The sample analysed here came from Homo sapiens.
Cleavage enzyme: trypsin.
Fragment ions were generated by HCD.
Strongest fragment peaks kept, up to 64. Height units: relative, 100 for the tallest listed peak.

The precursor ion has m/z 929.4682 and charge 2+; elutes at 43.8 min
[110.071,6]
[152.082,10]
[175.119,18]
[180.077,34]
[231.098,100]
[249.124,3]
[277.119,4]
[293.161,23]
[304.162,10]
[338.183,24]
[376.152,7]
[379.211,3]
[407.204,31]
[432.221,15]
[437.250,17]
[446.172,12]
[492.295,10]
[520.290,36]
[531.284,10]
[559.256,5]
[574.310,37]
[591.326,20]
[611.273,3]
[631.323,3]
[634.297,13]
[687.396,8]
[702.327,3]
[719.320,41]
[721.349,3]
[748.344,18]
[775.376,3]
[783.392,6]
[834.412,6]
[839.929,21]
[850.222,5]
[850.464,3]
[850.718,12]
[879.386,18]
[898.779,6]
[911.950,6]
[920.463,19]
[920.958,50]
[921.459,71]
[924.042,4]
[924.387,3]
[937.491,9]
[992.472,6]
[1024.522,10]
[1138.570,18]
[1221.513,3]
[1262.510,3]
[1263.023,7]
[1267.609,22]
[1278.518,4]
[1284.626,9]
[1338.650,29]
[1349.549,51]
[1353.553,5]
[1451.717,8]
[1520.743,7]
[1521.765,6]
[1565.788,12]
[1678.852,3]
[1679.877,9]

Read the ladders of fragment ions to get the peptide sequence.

From precursor m/z 929.4682 and charge 2+, the neutral mass comes to 1856.922 Da.

Here is the y series, read from the C-terminus and starting from water plus a proton (19.018):
y1 175.119: +156.101 = R
y2 338.183: +163.064 = Y
y3 437.250: +99.067 = V
y4 574.310: +137.060 = H
y5 687.396: +113.086 = L/I
y6 850.464: +163.068 = Y
y7 937.491: +87.027 = S
y8 1024.522: +87.031 = S
y9 1138.570: +114.048 = N
y10 1267.609: +129.039 = E
y11 1338.650: +71.041 = A
y13 1565.788: +227.138 = perhaps A + R, or L/I + N, or Q + V (order unknown)
y14 1678.852: +113.064 = L/I
Between the last y ion and the whole peptide (MH+): 179.08 = H with the terminal +42.01

b fragments, read from the N-terminus, starting with one proton (1.007):
b1 180.077: +179.070 = H with the terminal +42.01
b2 293.161: +113.084 = L/I
b3 407.204: +114.043 = N
b4 520.290: +113.086 = L/I
b5 591.326: +71.036 = A
b7 834.412: +243.086 = perhaps D + Q, or E + N, or G + W (order unknown)
b 1284.626: +450.214 = a gap of unknown composition
b 1520.743: +236.117 = perhaps H + V (order unknown)
MH+ minus water minus the last b ion: 319.18 = perhaps R + Y (order unknown)

Matched to (+42.01)-HLNLAENSSYIHVYR, 1856.917 Da calc. The masses do not tell L from I, so that choice is not read from the ladders.

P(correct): 0.99
Annotation: 110.071 is immonium H | 152.082 is a1 | 175.119 is y1 | 180.077 is b1 | 293.161 is b2 | 338.183 is y2 | 379.211 is a3 | 407.204 is b3 | 437.250 is y3 | 492.295 is a4 | 520.290 is b4 | 574.310 is y4 | 591.326 is b5 | 687.396 is y5 | 783.392 is y13^2+ | 834.412 is b7 | 839.929 is y14^2+ | 850.464 is y6 | 920.463 is parent-H2O^2+ | 920.958 is parent-NH3^2+ | 921.459 is parent-NH3^2+ M+1 | 937.491 is y7 | 1024.522 is y8 | 1138.570 is y9 | 1267.609 is y10 | 1284.626 is b11 | 1338.650 is y11 | 1520.743 is b13 | 1565.788 is y13 | 1678.852 is y14